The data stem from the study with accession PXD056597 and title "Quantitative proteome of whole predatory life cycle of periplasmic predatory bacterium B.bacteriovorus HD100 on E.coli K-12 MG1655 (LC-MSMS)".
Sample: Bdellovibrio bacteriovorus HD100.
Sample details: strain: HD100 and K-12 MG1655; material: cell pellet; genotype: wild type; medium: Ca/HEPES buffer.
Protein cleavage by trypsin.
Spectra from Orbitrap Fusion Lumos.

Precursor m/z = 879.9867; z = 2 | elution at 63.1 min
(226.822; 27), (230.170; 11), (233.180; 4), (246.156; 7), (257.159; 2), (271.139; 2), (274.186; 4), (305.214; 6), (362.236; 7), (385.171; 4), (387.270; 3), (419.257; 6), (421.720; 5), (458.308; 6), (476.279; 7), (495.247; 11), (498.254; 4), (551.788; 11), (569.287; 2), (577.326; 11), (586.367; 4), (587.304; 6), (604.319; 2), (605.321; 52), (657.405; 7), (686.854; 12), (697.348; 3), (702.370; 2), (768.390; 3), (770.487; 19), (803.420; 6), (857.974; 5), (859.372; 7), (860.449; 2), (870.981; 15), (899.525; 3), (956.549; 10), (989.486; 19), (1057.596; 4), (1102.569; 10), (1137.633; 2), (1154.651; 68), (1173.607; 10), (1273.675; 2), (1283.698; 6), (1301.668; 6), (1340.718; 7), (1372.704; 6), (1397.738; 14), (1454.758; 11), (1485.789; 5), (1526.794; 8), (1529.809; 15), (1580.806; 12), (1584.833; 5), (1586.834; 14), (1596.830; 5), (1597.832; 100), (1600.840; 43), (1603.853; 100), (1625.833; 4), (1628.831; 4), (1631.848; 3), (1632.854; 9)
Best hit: [+304.2071]-GGGEPTGELAQALVR
Est. probability: 50%
Other possibilities: [+304.2071]-GGGEPTGELAQAIVR (confidence 50%)
These differ only by I and L, which have the same mass.
What each peak is (best match): y11 = 1154.651; b4 = 605.321; y7 = 770.487; b8 = 989.486; precursor-H2O^2 = 870.981; y14 = 1397.738; a4 = 577.326; b10 = 1173.607; b9 = 1102.569; y9 = 956.549; b3 = 476.279; y13 = 1340.718; b1 = 362.236; y6 = 657.405; b12 = 1372.704; b6 = 803.420; y12 = 1283.698; y4 = 458.308; whole tag = 305.214; b11 = 1301.668; b2 = 419.257; b13 = 1485.789; y5 = 586.367; GEPT internal = 385.171; y10 = 1057.596; y2 = 274.186; PTGEL internal = 498.254; y3 = 387.270; y8 = 899.525; y2-NH3 = 257.159; b5 = 702.370; AQA internal = 271.139; y11-NH3 = 1137.633; b7 = 860.449; a11 = 1273.675